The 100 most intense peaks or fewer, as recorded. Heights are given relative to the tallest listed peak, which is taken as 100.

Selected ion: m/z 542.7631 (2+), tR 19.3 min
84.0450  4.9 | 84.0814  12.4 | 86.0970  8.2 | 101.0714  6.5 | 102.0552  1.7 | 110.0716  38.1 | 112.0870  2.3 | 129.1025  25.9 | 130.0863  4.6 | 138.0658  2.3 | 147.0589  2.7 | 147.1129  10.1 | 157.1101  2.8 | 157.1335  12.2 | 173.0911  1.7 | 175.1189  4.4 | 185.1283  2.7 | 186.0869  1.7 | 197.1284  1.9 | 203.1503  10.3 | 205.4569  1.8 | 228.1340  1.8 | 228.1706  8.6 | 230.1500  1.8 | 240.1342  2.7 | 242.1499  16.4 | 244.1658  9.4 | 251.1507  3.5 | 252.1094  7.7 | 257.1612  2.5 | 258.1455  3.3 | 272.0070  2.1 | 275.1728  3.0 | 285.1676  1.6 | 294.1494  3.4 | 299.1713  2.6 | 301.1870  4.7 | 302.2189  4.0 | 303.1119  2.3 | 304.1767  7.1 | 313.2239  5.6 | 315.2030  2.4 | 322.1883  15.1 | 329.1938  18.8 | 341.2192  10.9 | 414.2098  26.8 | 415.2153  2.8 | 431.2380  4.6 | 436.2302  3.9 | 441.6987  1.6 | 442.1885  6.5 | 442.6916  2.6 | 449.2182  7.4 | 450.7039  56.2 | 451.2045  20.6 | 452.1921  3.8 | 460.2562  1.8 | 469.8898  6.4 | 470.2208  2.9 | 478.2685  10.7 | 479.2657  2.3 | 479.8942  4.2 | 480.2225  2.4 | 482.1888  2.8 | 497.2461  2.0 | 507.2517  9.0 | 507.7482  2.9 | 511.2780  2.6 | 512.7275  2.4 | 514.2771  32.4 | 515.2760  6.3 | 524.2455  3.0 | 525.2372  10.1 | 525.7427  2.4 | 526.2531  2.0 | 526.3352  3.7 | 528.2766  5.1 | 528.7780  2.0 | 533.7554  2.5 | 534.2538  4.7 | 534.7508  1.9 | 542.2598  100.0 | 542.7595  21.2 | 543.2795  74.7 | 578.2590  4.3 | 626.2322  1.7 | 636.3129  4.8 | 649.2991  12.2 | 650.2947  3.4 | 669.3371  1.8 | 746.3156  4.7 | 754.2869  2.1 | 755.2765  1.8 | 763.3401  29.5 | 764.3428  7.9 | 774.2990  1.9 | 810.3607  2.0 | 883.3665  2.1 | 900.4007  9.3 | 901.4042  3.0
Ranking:
1. ALHNAEC[Propionamide]QK (confidence 90%)
Modifications: propionamide on C7; Chemical formula: C44H73N15O15S; Calculated monoisotopic mass: 1083.5131 Da; Precursor mass error: -1.4 ppm; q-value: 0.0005; From protein: Pleiotrophin (PTN, P21246); Protein positions: 125-133
Annotated peaks: Imm-E-H2O 84.0450; Imm-K-NH3 84.0814; Imm-L/I 86.0970; Imm-Q 101.0714; Imm-E 102.0552; Imm-H 110.0716; y1-H2O 129.1025; y1-NH3 130.0863; y1 147.1129; a2 157.1335; b2 185.1283; int(NA) 186.0869; int(LH) 251.1507; int(HN) 252.1094; y2-H2O 257.1612; y2-NH3 258.1455; y2 275.1728; int(C[Propionamide]Q) 303.1119; b3-H2O 304.1767; b3 322.1883; b4 436.2302; y7-H2O++ 441.6987; y7-NH3++ 442.1885; y7-NH3++ isotope 442.6916; y3 449.2182; y7++ 450.7039; y7++ isotope 451.2045; int(HNAE) 452.1921; y8++ 507.2517; precursor-H2O++ 533.7554; precursor-NH3++ 534.2538; precursor-NH3++ isotope 534.7508; y4 578.2590; b6 636.3129; y5 649.2991; y6-NH3 746.3156; y6 763.3401; y6 isotope 764.3428; b7 810.3607; y7-NH3 883.3665; y7 900.4007; y7 isotope 901.4042

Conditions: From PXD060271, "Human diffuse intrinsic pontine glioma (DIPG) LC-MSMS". The sample was sourced from Homo sapiens. Recorded for this sample: material: cells; extract: anti-Flag immunoprecipitation. The peptides result from digestion with trypsin. Acquisition details: instrument Q Exactive HF, fragmentation HCD.